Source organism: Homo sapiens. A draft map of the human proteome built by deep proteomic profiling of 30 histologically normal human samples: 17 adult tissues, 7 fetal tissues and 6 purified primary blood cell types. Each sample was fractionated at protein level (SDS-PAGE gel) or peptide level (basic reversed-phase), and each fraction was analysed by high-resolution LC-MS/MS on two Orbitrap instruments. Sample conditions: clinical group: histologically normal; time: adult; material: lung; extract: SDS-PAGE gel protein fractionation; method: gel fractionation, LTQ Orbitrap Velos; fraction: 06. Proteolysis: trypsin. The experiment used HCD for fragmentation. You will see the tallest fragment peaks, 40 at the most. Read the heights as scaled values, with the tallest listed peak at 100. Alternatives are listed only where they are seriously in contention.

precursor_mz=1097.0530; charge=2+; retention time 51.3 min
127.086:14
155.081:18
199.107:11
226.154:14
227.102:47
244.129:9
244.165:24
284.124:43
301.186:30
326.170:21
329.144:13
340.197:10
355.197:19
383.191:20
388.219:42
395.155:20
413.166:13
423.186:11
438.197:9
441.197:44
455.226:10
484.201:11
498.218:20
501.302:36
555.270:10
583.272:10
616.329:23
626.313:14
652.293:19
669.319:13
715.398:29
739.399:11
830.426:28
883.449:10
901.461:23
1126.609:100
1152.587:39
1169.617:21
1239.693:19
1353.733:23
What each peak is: 244.17 = y_2 +PK, 301.19 = y_3 +G, 388.22 = y_4 +S, 501.30 = y_5 +I, 616.33 = y_6 +D, 715.40 = y_7 +V, 830.43 = y_8 +D, 901.46 = y_9 +A, 1126.61 = y_11 +PK, 1239.69 = y_12 +L, 1353.73 = y_13 +N, 226.15 = y_2-18, 883.45 = y_9-18, 127.09 = int GP-28, 155.08 = int GP, 199.11 = int PE-28, 227.10 = int PE, 284.12 = int EGP, 326.17 = int PEV, 329.14 = int DVN, 355.20 = int ISGP, 383.19 = int GPEV, 413.17 = int EGPE, 441.20 = int PEVD, 626.31 = int PKADVD
Sequence: (carb)-AEGPEVDVNLPKADVDISGPK - 0.99
Mods: carbamylation on the N-terminus | Source protein: Neuroblast differentiation-associated protein AHNAK (AHNAK, Q09666) | Residues whose order the peaks leave open: A1-V8, P11-K12, P20-K21